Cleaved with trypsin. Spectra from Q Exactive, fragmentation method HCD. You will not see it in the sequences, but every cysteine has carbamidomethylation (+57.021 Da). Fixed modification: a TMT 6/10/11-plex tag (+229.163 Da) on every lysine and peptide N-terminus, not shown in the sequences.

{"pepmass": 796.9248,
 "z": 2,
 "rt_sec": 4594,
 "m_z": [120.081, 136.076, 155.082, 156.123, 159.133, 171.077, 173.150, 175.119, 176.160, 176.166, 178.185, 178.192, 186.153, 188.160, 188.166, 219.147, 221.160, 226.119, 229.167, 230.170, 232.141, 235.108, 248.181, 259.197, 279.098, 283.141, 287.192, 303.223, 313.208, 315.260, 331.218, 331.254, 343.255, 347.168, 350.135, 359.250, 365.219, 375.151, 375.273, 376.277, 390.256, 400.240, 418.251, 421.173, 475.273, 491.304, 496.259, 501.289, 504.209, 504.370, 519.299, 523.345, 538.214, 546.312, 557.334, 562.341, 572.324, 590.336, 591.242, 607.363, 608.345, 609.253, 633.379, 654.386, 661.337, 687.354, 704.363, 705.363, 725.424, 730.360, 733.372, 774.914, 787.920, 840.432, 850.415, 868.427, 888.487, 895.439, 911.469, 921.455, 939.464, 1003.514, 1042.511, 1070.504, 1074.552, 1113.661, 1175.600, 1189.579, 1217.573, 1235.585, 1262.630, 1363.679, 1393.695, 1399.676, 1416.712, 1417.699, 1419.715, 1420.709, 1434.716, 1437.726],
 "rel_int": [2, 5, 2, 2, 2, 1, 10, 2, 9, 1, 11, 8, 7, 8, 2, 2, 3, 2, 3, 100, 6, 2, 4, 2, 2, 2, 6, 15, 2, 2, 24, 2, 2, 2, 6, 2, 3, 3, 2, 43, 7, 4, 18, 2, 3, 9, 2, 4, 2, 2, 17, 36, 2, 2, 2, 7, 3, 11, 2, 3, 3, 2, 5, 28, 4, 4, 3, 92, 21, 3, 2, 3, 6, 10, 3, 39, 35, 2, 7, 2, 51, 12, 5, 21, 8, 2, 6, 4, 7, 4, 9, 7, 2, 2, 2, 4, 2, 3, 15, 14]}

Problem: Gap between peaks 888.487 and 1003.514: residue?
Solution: A gap of 115.027 fits aspartate (D), residue mass 115.027.

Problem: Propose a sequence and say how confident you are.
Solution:
- TSTADYAMFK - 99%

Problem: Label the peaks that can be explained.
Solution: immonium F 120.08, immonium Y 136.08, whole tag 230.17, int YA 235.11, int DY 279.10, a1 303.22, b1 331.22, int ADY 350.14, y1-NH3 359.25, int STAD 375.15, y1 376.28, a2 390.26, b2-H2O 400.24, b2 418.25, int ADYA 421.17, a3 491.30, b3-H2O 501.29, b3 519.30, y2 523.35, a4 562.34, b4-H2O 572.32, b4 590.34, y3 654.39, b5-H2O 687.35, b5 705.36, y4 725.42, precursor-H2O++ 787.92, a6 840.43, b6-H2O 850.42, b6 868.43, y5 888.49, a7 911.47, b7-H2O 921.46, b7 939.46, y6 1003.51, a8 1042.51, b8 1070.50, y7 1074.55, y8 1175.60, a9 1189.58, b9 1217.57, y9 1262.63

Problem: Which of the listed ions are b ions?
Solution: b1, b2, b3, b4, b5, b6, b7, b8 and b9.

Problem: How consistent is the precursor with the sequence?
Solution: Calculated m/z 796.9234 implies an error of +1.8 ppm.

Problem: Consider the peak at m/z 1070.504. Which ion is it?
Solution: The peak at m/z 1070.504 is the ion b8, which here means the first 8 residues (TSTADYAM), charge 1+.

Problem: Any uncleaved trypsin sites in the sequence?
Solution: No, none.